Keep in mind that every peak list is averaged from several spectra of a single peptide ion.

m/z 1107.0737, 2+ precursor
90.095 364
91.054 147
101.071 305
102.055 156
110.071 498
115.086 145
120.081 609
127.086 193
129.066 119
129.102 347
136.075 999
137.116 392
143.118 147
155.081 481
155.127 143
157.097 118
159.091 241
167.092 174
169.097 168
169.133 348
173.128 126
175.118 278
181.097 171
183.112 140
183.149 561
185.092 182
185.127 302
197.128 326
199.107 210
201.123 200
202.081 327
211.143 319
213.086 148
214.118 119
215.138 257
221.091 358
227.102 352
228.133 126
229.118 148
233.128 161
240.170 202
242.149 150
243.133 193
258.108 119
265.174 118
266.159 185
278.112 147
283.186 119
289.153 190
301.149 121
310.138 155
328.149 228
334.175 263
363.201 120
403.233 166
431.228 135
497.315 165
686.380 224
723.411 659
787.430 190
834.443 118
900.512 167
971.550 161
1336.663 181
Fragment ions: 155.127 (y1); 283.186 (y2); 497.315 (y4); 723.411 (y6); 1336.663 (y11); 221.091 (b2); 334.175 (b3); 137.116 (y1-18); 265.174 (y2-18); 266.159 (y2-17); 834.443 (y7-17); 310.138 (PET-18 internal); 328.149 (PET internal); 431.228 (GPIY internal); 101.071 (immonium Q); 102.055 (immonium E); 136.075 (immonium Y)
What it could be:
#1 YGIIGPIYPQEMQPETLQK[+8.0142], 0.90
Modifications: a heavy SILAC label on K19 | Chemical formula: C95[13C]6H157N21[15N]2O30S | Calculated monoisotopic mass: 2212.1329 Da | Explained intensity: 30% | Bond coverage: 7 of 18 | Species: Escherichia coli | Residues whose order the peaks leave open: Y1-G2, I4-Y8, P9-Q13, P14-E15, T16-L17

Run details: The material is from Escherichia coli. MS2 fragmentation method: HCD.